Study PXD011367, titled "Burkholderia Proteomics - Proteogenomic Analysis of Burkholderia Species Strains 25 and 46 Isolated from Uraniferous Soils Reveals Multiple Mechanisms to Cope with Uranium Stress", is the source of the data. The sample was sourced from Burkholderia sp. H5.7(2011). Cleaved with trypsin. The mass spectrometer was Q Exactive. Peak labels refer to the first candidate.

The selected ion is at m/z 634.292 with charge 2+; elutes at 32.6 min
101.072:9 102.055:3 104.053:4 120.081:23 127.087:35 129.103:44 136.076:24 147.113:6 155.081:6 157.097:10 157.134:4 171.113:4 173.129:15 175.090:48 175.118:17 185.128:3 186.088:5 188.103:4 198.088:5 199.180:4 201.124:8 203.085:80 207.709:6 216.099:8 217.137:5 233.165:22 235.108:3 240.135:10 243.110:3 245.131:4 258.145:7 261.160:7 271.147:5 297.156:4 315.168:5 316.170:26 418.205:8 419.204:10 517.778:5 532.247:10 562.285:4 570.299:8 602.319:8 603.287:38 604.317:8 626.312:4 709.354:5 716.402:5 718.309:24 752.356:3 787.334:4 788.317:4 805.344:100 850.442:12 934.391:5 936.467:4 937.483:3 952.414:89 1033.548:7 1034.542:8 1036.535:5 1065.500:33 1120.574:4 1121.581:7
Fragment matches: imm. E at 102.055; imm. M at 104.053; imm. F at 120.081; a2 at 175.090; y1 at 175.118; AN internal at 186.088; b2 at 203.085; ML-28 internal at 217.137; LF-28 internal at 233.165; FS internal at 235.108; ANG internal at 243.110; ML internal at 245.131; LF internal at 261.160; b3 at 316.170; y4 at 418.205; y5 at 532.247; y6 at 603.287; y7 at 718.309; y8-18 at 787.334; y8-17 at 788.317; y8 at 805.344; y9 at 952.414; y10 at 1065.500
Assignment: AMLFSDANGGER
Match confidence: confident
Elemental formula: C52H82N16O19S
Intensity explained: 62%
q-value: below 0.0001
Stretches of unproven order: A1-M2, G9-E11